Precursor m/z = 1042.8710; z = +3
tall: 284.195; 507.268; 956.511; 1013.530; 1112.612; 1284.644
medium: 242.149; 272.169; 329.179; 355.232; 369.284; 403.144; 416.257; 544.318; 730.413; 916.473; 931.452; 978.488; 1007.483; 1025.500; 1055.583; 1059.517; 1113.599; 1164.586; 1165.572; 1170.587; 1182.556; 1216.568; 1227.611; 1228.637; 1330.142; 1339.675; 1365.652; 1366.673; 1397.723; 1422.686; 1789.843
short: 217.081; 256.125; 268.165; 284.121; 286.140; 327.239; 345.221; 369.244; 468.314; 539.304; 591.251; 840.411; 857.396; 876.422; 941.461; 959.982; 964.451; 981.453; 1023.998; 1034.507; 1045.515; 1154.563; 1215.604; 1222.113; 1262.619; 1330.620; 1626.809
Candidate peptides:
* VLAIATDDPLAEKYNDIGDVPE[Carbamidomethyl]SVQAGIR 75%
Precursor neutral mass: 3125.591 Da
Fragment ions:
mz,ion
217.081,TD internal
242.149,AGI internal
256.125,PE[Carbamidomethyl]-CO internal
284.121,PE[Carbamidomethyl] internal
284.195,b3
329.179,AEK internal
345.221,y3
369.244,LAIA internal
403.144,ATDD internal
416.257,y4
468.314,b5
507.268,y9^2
544.318,y5
730.413,y7
916.473,y8
1013.530,y9
1023.998,y18^2
1059.517,y19^2
1164.586,y21^2
1227.611,y11
1284.644,y12
1330.142,y24^2
1365.652,y25^2
1397.723,y13
1626.809,y15
1789.843,y16

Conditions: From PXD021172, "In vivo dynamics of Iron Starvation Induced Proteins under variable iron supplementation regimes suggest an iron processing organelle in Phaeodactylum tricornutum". Source species: Phaeodactylum tricornutum. Conditions of this sample: material: cells. Enzyme: trypsin. Instrument used: Q Exactive Plus.